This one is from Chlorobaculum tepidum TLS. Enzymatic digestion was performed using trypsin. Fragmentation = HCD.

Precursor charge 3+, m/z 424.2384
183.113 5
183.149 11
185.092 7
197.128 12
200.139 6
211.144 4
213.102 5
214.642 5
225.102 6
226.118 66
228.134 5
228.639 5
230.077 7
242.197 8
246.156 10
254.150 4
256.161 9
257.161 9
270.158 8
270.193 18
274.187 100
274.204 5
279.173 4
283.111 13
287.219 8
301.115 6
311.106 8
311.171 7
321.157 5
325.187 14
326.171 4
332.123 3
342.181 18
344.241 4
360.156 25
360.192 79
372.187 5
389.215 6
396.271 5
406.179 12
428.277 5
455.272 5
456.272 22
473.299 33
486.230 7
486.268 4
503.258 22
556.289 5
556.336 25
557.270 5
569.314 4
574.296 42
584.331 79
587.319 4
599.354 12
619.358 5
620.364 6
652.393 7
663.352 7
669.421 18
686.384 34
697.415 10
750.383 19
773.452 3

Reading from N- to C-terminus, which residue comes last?
The residue is arginine (R).

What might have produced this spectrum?
RIWQIANDVR (confidence 0.99)

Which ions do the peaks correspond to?
  228.639 b3++
  242.197 a2
  257.161 y2-NH3
  270.193 b2
  274.187 y2
  301.115 int. AND
  372.187 y3-NH3
  389.215 y3
  428.277 a3
  456.272 b3
  486.230 y4-NH3
  503.258 y4
  556.289 y5-H2O
  556.336 a4
  557.270 y5-NH3
  574.296 y5
  584.331 b4
  669.421 a5
  697.415 b5

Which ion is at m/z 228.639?
The annotation at m/z 228.639 is b3++, which stands for the first 3 residues (RIW), charge 2+.

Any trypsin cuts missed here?
1 in total, after R1.

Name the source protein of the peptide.
site-specific DNA-methyltransferase (adenine-specific) (hsdM-2, Q8KBA8), residues 13 to 22.

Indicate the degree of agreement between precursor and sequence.
The theoretical m/z is 424.2387, which gives an error of -0.7 ppm.